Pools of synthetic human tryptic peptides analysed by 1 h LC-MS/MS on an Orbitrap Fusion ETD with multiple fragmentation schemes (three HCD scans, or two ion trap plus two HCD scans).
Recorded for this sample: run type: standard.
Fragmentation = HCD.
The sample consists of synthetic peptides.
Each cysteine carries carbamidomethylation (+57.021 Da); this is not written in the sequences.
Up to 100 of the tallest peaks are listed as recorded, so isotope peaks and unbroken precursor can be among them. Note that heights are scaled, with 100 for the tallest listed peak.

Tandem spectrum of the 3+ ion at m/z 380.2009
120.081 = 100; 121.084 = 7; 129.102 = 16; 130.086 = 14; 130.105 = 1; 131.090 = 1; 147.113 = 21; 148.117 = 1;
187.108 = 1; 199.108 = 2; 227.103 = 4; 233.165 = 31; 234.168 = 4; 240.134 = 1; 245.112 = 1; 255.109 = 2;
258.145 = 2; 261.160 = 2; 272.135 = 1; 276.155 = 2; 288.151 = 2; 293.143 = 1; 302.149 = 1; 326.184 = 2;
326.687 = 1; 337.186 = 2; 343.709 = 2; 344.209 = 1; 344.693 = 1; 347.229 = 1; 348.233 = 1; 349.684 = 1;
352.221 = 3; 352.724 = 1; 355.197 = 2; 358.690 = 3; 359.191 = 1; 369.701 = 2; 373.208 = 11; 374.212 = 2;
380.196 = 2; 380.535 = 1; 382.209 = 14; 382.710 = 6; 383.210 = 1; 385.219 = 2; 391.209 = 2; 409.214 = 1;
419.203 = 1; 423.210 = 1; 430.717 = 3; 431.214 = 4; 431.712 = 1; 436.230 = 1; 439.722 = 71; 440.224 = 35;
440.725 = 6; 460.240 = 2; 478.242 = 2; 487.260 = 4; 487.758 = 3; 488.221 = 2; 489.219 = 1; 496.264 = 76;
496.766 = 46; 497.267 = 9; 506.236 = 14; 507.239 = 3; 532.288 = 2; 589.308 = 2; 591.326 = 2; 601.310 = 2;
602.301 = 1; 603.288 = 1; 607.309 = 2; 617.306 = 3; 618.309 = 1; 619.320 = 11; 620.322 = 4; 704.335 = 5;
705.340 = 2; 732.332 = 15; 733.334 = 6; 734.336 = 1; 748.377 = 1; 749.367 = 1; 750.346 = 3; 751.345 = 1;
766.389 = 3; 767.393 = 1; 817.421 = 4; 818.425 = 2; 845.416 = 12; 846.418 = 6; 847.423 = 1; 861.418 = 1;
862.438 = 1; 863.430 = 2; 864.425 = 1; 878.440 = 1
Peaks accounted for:
y1 +K	147.113
y2 +E	276.155
y3 +P	373.208
y3^2+	187.108
y4 +S	460.240
y5 +F	607.309
y6^2+ +R	382.209
y7 +D	878.440
y7^2+	439.722
y8^2+ +I	496.264
b2 +FI	261.160
b4 +DR	532.288
b6 +FS	766.389
y1-18	129.102
y1-17	130.086
y2-18	258.145
y3-18	355.197
y7-17	861.418
y7-18^2+	430.717
y8-18^2+	487.260
b6-18	748.377
b6-17	749.367
a2	233.165
int. PE-28	199.108
int. PE	227.103
int. DR	272.135
int. IDR	385.219
int. RFS	391.209
int. DRF	419.203
int. DRFS	506.236
immonium F	120.081
immonium F M+1	121.084
y1-18 M+1	130.105
y1-17 M+1	131.090
y1 M+1	148.117
a2 M+1	234.168
y3 M+1	374.212
y6^2+ M+1	382.710
y6^2+ M+2	383.210
y7^2+ M+1	440.224
y7^2+ M+2	440.725
y8-18^2+ M+1	487.758
y8^2+ M+1	496.766
y8^2+ M+2	497.267
int. DRFS M+1	507.239
b6 M+1	767.393
Best candidate: FIDRFSPEK
Confidence in the match: firm, 99%
Monoisotopic mass: 1137.5819 Da
Mass error: -0.9 ppm
Matched intensity: 81%
Cleavages seen: 8 of 8
Observed mass: 1137.581 Da
Order taken from the database: none